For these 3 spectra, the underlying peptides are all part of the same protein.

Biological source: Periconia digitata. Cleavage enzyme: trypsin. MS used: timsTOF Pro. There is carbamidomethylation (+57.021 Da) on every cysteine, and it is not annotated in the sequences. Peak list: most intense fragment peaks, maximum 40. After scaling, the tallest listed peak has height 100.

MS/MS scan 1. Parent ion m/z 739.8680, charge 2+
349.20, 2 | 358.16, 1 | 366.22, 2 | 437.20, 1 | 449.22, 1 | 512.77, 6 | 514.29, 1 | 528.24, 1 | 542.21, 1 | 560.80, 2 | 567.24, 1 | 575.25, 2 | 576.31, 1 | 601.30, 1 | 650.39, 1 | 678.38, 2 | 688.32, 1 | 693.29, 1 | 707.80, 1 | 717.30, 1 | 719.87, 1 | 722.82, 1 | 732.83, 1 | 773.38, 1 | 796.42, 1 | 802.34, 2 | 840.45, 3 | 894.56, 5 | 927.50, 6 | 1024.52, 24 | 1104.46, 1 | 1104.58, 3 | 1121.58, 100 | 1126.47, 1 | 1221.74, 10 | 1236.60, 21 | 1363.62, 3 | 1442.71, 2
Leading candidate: ELDPPSYTLNTTK
Confidence in the match: confident
Labelled peaks:
349.20, 2 (y3) | 358.16, 1 (b3) | 366.22, 2 (?) | 437.20, 1 (b4-H2O) | 449.22, 1 (?) | 512.77, 6 (y9 2+) | 514.29, 1 (?) | 528.24, 1 (?) | 542.21, 1 (?) | 560.80, 2 (?) | 567.24, 1 (?) | 575.25, 2 (?) | 576.31, 1 (?) | 601.30, 1 (?) | 650.39, 1 (?) | 678.38, 2 (?) | 688.32, 1 (?) | 693.29, 1 (?) | 707.80, 1 (?) | 717.30, 1 (?) | 719.87, 1 (?) | 722.82, 1 (?) | 732.83, 1 (?) | 773.38, 1 (?) | 796.42, 1 (?) | 802.34, 2 (?) | 840.45, 3 (y7) | 894.56, 5 (?) | 927.50, 6 (y8) | 1024.52, 24 (y9) | 1104.46, 1 (?) | 1104.58, 3 (y10-NH3) | 1121.58, 100 (y10) | 1126.47, 1 (?) | 1221.74, 10 (?) | 1236.60, 21 (y11) | 1363.62, 3 (?) | 1442.71, 2 (?)

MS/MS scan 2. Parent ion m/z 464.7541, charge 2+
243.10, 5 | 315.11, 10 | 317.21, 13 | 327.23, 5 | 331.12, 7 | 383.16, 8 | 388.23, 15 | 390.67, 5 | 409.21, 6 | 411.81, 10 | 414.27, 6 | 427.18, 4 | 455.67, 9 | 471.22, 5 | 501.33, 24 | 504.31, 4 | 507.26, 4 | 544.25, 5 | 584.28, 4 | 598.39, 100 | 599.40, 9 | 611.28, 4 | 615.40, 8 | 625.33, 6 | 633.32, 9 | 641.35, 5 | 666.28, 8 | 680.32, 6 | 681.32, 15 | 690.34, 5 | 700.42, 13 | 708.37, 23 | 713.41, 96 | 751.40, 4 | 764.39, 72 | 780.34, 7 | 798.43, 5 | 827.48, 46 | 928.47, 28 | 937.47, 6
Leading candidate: TNDPIAGLK
Confidence in the match: confident
Labelled peaks:
243.10, 5 (?) | 315.11, 10 (?) | 317.21, 13 (y3) | 327.23, 5 (?) | 331.12, 7 (b3) | 383.16, 8 (?) | 388.23, 15 (?) | 390.67, 5 (?) | 409.21, 6 (?) | 411.81, 10 (?) | 414.27, 6 (?) | 427.18, 4 (?) | 455.67, 9 (?) | 471.22, 5 (?) | 501.33, 24 (y5) | 504.31, 4 (?) | 507.26, 4 (?) | 544.25, 5 (?) | 584.28, 4 (?) | 598.39, 100 (y6) | 599.40, 9 (?) | 611.28, 4 (?) | 615.40, 8 (?) | 625.33, 6 (?) | 633.32, 9 (?) | 641.35, 5 (?) | 666.28, 8 (?) | 680.32, 6 (?) | 681.32, 15 (?) | 690.34, 5 (?) | 700.42, 13 (?) | 708.37, 23 (?) | 713.41, 96 (y7) | 751.40, 4 (?) | 764.39, 72 (b8-H2O) | 780.34, 7 (?) | 798.43, 5 (?) | 827.48, 46 (?) | 928.47, 28 (?) | 937.47, 6 (?)

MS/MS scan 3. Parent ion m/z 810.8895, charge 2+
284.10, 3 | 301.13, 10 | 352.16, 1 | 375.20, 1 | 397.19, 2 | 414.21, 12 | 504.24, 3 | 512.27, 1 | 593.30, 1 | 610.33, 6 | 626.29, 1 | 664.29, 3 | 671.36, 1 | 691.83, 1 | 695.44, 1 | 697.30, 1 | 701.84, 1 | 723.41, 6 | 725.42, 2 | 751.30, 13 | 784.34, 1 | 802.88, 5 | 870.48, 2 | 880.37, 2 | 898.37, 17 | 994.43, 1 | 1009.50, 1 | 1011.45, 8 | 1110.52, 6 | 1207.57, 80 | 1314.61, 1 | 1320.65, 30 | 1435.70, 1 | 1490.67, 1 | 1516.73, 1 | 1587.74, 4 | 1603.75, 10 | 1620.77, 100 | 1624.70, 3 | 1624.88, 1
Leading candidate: WNLPVIFSCENNK
Confidence in the match: confident
Labelled peaks:
284.10, 3 (b2-NH3) | 301.13, 10 (b2) | 352.16, 1 (?) | 375.20, 1 (y3) | 397.19, 2 (b3-NH3) | 414.21, 12 (b3) | 504.24, 3 (y4) | 512.27, 1 (?) | 593.30, 1 (b5-NH3) | 610.33, 6 (b5) | 626.29, 1 (?) | 664.29, 3 (?) | 671.36, 1 (?) | 691.83, 1 (?) | 695.44, 1 (?) | 697.30, 1 (?) | 701.84, 1 (?) | 723.41, 6 (b6) | 725.42, 2 (?) | 751.30, 13 (y6) | 784.34, 1 (?) | 802.88, 5 (?) | 870.48, 2 (b7) | 880.37, 2 (?) | 898.37, 17 (y7) | 994.43, 1 (y8-NH3) | 1009.50, 1 (?) | 1011.45, 8 (y8) | 1110.52, 6 (y9) | 1207.57, 80 (y10) | 1314.61, 1 (?) | 1320.65, 30 (y11) | 1435.70, 1 (?) | 1490.67, 1 (?) | 1516.73, 1 (?) | 1587.74, 4 (?) | 1603.75, 10 (?) | 1620.77, 100 (parent) | 1624.70, 3 (?) | 1624.88, 1 (?)

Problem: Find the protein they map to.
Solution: Pyruvate dehydrogenase E1 component subunit alpha (PDIGIT_LOCUS7555, A0A9W4UF00).

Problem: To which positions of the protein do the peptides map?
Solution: ELDPPSYTLNTTK (59-71), WNLPVIFSCENNK (227-239), TNDPIAGLK (326-334).

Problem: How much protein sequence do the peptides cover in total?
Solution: Sequence coverage: 35/419 residues, 8%.